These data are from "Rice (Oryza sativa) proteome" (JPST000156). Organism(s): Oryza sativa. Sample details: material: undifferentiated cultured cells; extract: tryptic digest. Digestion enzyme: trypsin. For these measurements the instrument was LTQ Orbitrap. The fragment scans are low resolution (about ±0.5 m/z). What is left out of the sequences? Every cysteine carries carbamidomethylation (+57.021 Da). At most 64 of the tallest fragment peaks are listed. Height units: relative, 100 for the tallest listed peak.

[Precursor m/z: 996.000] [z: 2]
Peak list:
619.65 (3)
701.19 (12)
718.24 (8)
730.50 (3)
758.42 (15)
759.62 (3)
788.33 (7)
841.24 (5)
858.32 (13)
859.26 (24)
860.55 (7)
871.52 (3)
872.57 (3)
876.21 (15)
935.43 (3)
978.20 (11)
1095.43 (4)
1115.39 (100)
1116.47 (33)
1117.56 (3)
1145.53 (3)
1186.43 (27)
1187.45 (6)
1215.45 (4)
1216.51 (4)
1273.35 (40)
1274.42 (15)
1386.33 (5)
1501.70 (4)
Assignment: VFLMNLSAPFICEFFR
Estimated probability: 90%
PTMs: only the fixed ones
Share of listed intensity explained: 84%
Cleavages seen: 5 of 15
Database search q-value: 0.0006
Order not fixed by the main ion series: V1-L6, P9-F10, C12-R16
Peak identities: 1115.39: y_8; 1273.35: y_10; 1116.47: y_8 isotope; 1186.43: y_9; 859.26: b_8-NH3; 758.42: y_5; 1274.42: y_10 isotope; 876.21: b_8; 858.32: b_8-H2O; 701.19: b_6-NH3; 718.24: b_6; 788.33: b_7-NH3; 1187.45: y_9 isotope; 1215.45: b_11-H2O; 871.52: y_6